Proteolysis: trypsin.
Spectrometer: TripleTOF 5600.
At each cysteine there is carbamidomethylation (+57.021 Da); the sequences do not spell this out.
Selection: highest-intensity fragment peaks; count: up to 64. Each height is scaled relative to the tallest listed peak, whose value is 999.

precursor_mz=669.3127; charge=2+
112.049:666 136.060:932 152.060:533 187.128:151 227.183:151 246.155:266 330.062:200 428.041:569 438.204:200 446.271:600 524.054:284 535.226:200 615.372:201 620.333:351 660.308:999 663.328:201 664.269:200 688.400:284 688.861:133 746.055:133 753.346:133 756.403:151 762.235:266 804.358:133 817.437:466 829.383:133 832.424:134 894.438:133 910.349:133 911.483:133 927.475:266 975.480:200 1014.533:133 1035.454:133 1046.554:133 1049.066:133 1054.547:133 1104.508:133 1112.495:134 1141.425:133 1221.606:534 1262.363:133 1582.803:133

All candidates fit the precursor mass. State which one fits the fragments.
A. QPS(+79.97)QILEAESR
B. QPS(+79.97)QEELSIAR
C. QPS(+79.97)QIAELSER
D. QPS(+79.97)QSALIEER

B = QPS(+79.97)QEELSIAR. Totals of matched b and y ions: 2 for A, 5 for B, 2 for C and 2 for D.

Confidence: high, 99%
Assigned peaks:
246.155	y2
446.271	y4
660.308	prec-H2O++
688.400	y6
762.235	b6-NH3
817.437	y7
927.475	y8-H2O
1112.495	y9